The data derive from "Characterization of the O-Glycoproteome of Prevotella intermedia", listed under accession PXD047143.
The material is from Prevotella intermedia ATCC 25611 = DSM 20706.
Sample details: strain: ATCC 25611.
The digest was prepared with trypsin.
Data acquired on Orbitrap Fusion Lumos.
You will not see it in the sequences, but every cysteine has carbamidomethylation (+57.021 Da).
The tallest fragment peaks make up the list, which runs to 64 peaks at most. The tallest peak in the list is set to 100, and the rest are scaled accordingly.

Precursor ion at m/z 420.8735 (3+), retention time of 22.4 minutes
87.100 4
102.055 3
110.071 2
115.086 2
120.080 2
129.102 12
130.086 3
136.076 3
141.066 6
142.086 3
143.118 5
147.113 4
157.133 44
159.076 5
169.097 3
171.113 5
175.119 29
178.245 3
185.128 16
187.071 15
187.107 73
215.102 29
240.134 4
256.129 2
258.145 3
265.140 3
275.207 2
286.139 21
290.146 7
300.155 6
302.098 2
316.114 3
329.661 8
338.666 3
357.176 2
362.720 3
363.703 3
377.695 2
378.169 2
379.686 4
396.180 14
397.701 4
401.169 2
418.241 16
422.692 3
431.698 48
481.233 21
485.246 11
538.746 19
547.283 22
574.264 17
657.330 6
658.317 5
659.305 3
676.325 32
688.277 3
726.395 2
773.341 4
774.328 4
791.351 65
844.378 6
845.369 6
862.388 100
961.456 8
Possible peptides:
#1 LADVADEEKDR (0.99)
Mods: none
Chemical formula: C51H85N15O22
Precursor neutral mass: 1259.599 Da
Order taken from the database: none
Ions assigned:
862.388 → y7+
187.107 → internal DV-CO
791.351 → y6+
431.698 → y7++
157.133 → a2+
676.325 → y5+
215.102 → internal DV
175.119 → y1+
547.283 → y4+
286.139 → internal ADV
481.233 → y8++
538.746 → y9++
574.264 → y10++
185.128 → b2+
418.241 → y3+
187.071 → internal AD
396.180 → y6++
961.456 → y8+
329.661 → y5-H2O++
290.146 → y2+
845.369 → y7-NH3+
844.378 → y7-H2O+
300.155 → b3+
658.317 → y5-H2O+
159.076 → internal AD-CO
143.118 → internal VA-CO
171.113 → internal VA
774.328 → y6-NH3+
773.341 → y6-H2O+
240.134 → internal EK-H2O
265.140 → y4-H2O++
258.145 → internal EK
102.055 → E immonium
338.666 → y5++
422.692 → y7-H2O++
659.305 → y5-NH3+
316.114 → internal ADE
357.176 → internal ADVA
401.169 → internal DVAD